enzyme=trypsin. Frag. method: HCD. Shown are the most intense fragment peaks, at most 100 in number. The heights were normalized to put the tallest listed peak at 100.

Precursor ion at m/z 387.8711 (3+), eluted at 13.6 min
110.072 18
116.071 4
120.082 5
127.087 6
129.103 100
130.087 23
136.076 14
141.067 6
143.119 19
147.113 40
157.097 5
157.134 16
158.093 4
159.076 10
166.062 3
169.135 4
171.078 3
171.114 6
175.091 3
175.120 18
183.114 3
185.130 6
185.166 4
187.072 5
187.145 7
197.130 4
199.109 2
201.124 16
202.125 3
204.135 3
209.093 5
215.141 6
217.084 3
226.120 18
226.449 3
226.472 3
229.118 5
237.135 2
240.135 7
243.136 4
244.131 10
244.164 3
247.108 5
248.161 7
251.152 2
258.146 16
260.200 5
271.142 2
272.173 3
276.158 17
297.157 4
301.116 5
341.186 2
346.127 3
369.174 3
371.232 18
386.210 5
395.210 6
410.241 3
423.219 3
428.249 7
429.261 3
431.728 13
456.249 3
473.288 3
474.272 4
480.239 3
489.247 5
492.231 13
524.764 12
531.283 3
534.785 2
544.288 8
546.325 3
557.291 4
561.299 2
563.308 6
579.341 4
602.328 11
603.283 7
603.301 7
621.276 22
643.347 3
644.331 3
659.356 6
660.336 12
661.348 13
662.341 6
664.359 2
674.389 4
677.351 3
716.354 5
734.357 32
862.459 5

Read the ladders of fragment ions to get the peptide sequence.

The precursor ion (m/z 387.8711, charge 3+) has a neutral mass of 1160.591 Da.

With water plus a proton (19.018) as the starting point, the y ladder from the C-terminus reads:
y1 147.113: +128.095 = K
y2 276.158: +129.045 = E
y4 492.231: +216.073 = a gap consistent with D + T, or E + S
y5 621.276: +129.045 = E
y6 734.357: +113.081 = L/I
y7 862.459: +128.102 = K
The last y ion falls 299.14 short of MH+, which corresponds to an open gap

The b ladder begins at 1.007 (a proton) and is read from the N-terminus:
b2 185.130: +184.123 = a gap consistent with A + L/I
b4 428.249: +243.119 = a gap consistent with D + K, or G + W, or R + S

Between the cleavages of b 185.130 and y 862.459, by the precursor mass: 115.02 = D

What the steps support is [184.123]DKLE[216.073]EK; they leave the rest open. L is written for L/I.

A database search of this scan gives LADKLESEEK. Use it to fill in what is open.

184.123: LA, 184.121 by calculation
216.073: SE, 216.075 by calculation
Peptide mass: 1160.592 Da (calculated).

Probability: 99%
Peaks accounted for:
y1-H2O 129.103
y1 147.113
y6 734.357
y1-NH3 130.087
y5 621.276
internal KLE 371.232
y2 276.158
y2-H2O 258.146
a2 157.134
y7²⁺ 431.728
y4 492.231
y9²⁺ 524.764
b4 428.249
b2 185.130
y6-H2O 716.354
y8²⁺ 489.247
y7 862.459
y7-NH3²⁺ 423.219
internal ESE 346.127
b4-H2O 410.241
y8-H2O²⁺ 480.239